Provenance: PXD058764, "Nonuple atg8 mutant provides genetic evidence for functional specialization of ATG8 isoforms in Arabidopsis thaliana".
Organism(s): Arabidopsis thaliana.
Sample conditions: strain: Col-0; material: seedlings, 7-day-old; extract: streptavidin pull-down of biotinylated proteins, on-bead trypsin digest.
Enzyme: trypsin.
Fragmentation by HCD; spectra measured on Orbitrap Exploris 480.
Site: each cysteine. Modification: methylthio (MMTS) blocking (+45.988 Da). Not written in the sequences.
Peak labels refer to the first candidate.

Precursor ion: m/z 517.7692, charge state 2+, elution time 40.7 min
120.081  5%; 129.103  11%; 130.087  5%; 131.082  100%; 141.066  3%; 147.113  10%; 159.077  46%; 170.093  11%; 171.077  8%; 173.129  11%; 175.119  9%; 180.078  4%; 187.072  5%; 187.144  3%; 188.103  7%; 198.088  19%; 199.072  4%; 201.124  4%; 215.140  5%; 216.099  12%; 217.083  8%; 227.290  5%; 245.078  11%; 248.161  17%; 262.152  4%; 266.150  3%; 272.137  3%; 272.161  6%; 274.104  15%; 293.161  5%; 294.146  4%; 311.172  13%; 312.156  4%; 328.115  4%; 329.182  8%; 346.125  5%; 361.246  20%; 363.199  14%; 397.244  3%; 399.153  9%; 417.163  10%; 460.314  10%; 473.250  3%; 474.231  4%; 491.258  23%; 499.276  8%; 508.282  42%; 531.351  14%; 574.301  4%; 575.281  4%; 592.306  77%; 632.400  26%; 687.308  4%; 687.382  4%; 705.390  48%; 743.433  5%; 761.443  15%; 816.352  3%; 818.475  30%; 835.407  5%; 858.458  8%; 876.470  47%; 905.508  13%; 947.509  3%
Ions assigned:
ion	m/z
a2	131.08
y8	876.47
b2	159.08
y6	632.40
y3	361.25
y2	248.16
y7	761.44
b3	274.10
y5	531.35
y1-H2O	129.10
internal DE	245.08
y4	460.31
internal ADET	417.16
y1	147.11
internal DE-CO	217.08
y8-H2O	858.46
internal TAV	272.16
y7-H2O	743.43
internal AD	187.07
internal LT	215.14
internal DET	346.13
y1-NH3	130.09
internal DET-H2O	328.12
y9	947.51
b2-H2O	141.07
internal LT-CO	187.14
Proposed sequence: SADETAVLTK - 90%
Mods: none
Error: -5.1 ppm
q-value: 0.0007
Residues the ladder does not order: none